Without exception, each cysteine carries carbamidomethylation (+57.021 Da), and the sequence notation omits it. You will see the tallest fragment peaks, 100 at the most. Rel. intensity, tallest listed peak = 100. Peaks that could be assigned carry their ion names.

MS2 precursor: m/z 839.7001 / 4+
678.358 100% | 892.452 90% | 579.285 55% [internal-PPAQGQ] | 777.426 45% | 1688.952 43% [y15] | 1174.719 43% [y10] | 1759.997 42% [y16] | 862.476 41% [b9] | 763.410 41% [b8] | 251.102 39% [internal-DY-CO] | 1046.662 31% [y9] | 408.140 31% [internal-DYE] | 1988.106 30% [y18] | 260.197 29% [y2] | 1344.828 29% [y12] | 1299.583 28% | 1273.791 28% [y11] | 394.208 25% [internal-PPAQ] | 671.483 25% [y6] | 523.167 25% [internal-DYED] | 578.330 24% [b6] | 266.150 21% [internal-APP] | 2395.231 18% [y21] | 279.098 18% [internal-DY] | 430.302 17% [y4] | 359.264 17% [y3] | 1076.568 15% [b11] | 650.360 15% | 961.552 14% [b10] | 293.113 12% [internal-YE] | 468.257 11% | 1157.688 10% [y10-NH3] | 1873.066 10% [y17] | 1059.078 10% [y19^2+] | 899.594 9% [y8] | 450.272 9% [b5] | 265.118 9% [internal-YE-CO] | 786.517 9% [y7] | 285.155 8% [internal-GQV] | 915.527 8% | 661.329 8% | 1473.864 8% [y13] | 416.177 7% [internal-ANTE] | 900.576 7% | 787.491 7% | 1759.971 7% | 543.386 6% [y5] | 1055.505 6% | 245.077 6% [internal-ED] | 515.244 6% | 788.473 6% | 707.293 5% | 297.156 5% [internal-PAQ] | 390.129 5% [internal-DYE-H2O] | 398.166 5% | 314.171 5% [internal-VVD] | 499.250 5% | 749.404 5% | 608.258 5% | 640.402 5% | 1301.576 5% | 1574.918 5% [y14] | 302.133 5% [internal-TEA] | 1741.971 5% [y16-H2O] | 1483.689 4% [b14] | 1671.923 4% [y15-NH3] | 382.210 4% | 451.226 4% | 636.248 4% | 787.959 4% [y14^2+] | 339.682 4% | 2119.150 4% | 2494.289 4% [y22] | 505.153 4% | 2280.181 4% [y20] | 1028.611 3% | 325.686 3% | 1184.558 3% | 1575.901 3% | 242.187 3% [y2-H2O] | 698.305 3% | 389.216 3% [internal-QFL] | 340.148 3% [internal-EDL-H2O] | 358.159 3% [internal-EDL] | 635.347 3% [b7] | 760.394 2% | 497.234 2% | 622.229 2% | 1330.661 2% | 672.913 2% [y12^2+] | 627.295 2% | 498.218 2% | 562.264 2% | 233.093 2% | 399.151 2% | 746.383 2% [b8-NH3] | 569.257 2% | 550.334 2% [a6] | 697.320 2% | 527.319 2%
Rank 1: IAPPAQGQVVDYEDLANTEAVQFLDKLAVLK
Confidence in the match: very strong, 99%
Molecular formula: C152H243N37O48; Calculated mass: 3354.7711 Da; Precursor mass error: +0.1 ppm; Intensity explained: 67%; Bond coverage: 25 of 30; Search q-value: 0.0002; Measured neutral mass: 3354.771 Da; Order taken from the database: I1-A5, L30-K31

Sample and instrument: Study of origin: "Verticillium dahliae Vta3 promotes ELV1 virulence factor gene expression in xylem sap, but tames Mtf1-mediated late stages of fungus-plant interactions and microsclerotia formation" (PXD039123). Species of origin: Verticillium dahliae JR2. Conditions of this sample: strain: JR2; material: mycelium; medium: potato dextrose medium; time: 5 days growth; extract: GFP-Trap pull-down eluate. Protein digestion was performed with trypsin. MS/MS acquired on Q Exactive HF. Multiply charged fragments may be listed at their singly charged m/z, since the data were charge-deconvoluted.